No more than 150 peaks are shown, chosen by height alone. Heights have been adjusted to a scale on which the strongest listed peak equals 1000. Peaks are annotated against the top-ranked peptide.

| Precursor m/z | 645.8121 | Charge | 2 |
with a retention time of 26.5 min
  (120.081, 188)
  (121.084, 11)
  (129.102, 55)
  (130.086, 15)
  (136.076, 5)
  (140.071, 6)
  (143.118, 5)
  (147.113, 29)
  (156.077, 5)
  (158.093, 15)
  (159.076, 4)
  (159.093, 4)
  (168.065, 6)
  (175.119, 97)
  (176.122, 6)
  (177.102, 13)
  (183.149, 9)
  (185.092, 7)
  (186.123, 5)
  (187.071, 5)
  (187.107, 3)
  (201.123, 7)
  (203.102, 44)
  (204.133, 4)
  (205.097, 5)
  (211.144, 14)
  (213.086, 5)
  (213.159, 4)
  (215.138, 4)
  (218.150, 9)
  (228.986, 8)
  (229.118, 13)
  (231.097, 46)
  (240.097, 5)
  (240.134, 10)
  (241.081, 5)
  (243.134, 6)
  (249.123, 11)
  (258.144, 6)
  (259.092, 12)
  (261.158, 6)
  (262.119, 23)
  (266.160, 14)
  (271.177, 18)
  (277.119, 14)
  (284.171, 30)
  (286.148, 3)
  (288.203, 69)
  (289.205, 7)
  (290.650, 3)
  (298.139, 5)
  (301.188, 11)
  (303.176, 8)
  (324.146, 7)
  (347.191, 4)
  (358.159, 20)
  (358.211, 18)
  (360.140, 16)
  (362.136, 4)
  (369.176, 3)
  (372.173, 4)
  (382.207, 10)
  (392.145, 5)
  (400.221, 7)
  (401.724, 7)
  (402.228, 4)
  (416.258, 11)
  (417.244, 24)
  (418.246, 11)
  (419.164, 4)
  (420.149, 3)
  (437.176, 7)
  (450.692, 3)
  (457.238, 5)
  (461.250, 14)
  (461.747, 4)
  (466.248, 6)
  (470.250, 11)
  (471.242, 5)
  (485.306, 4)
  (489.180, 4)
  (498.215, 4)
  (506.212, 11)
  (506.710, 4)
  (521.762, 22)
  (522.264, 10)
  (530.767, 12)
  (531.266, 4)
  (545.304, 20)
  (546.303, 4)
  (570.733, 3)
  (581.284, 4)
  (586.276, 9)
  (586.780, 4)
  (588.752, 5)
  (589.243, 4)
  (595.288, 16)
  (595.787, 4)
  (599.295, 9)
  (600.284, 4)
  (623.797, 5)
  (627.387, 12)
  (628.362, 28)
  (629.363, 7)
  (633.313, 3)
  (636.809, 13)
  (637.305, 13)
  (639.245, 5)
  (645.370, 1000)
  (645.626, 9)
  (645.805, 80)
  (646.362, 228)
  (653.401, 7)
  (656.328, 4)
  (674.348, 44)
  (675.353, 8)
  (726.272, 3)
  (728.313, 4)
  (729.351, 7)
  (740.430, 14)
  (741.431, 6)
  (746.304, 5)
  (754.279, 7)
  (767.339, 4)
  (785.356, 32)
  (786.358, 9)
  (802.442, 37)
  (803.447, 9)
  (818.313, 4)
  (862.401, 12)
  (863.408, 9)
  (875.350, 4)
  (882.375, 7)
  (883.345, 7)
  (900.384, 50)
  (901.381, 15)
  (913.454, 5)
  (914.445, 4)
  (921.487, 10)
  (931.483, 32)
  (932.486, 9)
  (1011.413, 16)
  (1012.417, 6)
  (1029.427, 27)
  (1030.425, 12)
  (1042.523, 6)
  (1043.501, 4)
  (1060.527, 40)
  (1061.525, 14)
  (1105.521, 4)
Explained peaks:
175.119 y(1)+ +R
303.176 y(2)+ +Q
416.258 y(3)+ +L
545.304 y(4)+ +E
674.348 y(5)+ +E
802.442 y(6)+ +K
401.724 y(6)++
931.483 y(7)+ +E
466.248 y(7)++
1060.527 y(8)+ +E
530.767 y(8)++
595.288 y(9)++ +E
231.097 b(2)+ +TE
360.140 b(3)+ +E
489.180 b(4)+ +E
158.093 y(1)-NH3+
286.148 y(2)-NH3+
457.238 y(7)-H2O++
1042.523 y(8)-H2O+
1043.501 y(8)-NH3+
521.762 y(8)-H2O++
213.086 b(2)-H2O+
728.313 b(6)-H2O+
203.102 a(2)+
636.809 precursor-H2O++
176.122 y(1)+ isotope
402.228 y(6)++ isotope
522.264 y(8)-H2O++ isotope
531.266 y(8)++ isotope
546.303 y(4)+ isotope
595.787 y(9)++ isotope
675.353 y(5)+ isotope
803.447 y(6)+ isotope
932.486 y(7)+ isotope
1061.525 y(8)+ isotope
Top candidate: TEEEKEELQR
Match probability: 0.99
Close rivals: -
PTMs: none
Formula: C52H87N15O23
Theoretical neutral mass: 1289.6099 Da
Precursor error: -0.2 ppm
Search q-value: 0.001
Neutral mass: 1289.610 Da
Specificity: one end was not made by the enzyme
Stretches of unproven order: none

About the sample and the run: Conditions of this sample: organism: Metallosphaera javensis; material: whole cells; treatment: none (host monoculture). Cleavage enzyme: trypsin. The measurements used Orbitrap Exploris 480 as the mass spectrometer and HCD for fragmentation.